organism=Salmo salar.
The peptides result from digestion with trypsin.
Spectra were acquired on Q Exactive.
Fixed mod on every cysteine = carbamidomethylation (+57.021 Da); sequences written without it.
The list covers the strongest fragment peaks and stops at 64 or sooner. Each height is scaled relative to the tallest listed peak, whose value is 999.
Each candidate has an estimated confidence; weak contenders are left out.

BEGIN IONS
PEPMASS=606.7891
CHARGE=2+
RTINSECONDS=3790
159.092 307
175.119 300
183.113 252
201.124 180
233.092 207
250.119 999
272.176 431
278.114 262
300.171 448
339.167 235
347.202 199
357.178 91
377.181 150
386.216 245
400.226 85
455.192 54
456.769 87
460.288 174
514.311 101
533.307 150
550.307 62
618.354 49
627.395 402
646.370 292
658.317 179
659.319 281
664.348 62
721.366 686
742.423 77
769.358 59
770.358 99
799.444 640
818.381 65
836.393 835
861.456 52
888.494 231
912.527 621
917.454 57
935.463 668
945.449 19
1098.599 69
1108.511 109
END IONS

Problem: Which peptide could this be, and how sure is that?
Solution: NYVDGMSSALR
Posterior probability: 0.99
Also possible: -

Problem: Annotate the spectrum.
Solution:
a2 250.119
y8 836.393
y7 721.366
y9 935.463
y1 175.119
b2 278.114
y5 533.307
b3 377.181
y8-H2O 818.381
y6 664.348
y9-H2O 917.454